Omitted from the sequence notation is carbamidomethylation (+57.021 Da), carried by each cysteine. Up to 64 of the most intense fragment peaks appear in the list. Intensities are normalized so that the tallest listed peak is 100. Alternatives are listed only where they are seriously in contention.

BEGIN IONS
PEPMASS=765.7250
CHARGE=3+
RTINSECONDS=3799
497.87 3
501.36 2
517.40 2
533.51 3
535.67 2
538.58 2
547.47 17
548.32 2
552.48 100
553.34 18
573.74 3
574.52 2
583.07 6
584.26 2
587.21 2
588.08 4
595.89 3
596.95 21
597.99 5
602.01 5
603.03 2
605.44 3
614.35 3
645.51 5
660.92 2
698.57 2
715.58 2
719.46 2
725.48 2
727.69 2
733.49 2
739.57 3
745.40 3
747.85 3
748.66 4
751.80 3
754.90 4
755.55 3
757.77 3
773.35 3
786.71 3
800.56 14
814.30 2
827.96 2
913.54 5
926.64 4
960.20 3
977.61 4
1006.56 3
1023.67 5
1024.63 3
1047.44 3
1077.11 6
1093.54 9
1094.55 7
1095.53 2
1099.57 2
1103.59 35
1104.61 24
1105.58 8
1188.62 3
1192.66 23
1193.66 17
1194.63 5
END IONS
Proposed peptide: VDSHLYSGYAVPPNYDSLIGK
ID confidence: 0.90
Molecular formula: C105H155N25O33 | Error: +13.6 ppm | Bond coverage: 4 of 20 | Measured neutral mass: 2294.153 Da
Ion assignments:
517.40 → y5
547.47 → b10(2+)
552.48 → y10(2+) or b5
596.95 → b11(2+)
1006.56 → y9
1093.54 → b10
1094.55 → b10+i
1103.59 → y10
1104.61 → y10+i
1192.66 → b11
1193.66 → b11+i

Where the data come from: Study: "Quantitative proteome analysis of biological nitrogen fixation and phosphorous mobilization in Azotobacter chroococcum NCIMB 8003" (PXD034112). Sample details: organism: Azotobacter chroococcum; strain: NCIMB 8003; material: cells. The proteins underwent trypsin digestion. Tandem mass spectra were obtained on Orbitrap Fusion by means of CID fragmentation. Fragments were measured at unit resolution, so match them within 0.5 m/z.